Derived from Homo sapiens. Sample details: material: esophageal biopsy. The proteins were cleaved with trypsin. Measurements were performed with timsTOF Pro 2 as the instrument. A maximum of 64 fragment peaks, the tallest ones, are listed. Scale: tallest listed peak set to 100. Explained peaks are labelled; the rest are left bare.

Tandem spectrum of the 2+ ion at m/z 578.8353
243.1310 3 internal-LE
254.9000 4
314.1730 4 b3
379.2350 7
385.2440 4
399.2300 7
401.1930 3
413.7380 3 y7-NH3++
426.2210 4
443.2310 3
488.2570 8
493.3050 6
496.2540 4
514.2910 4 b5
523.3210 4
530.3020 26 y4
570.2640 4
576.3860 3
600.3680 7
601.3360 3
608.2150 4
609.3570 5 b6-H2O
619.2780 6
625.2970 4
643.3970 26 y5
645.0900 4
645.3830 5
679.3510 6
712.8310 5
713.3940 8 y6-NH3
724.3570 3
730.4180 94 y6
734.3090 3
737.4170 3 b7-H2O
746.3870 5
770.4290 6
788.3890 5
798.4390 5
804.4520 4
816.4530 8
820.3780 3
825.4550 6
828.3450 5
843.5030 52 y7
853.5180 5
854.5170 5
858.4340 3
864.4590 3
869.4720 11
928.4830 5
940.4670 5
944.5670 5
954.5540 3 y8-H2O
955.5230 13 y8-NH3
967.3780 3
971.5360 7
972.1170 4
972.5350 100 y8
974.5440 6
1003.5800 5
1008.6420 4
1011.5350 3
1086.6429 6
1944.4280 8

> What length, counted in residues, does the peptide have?
Number of residues: 10.

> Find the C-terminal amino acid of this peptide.
R (arginine).

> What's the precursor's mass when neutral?
By the relation M = (m/z − 1.00728) × 2, M is 1155.656 Da.

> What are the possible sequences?
ALELSLQLNR
Conf.: 99%
Next best: none

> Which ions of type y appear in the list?
y4, y5, y6, y7 and y8.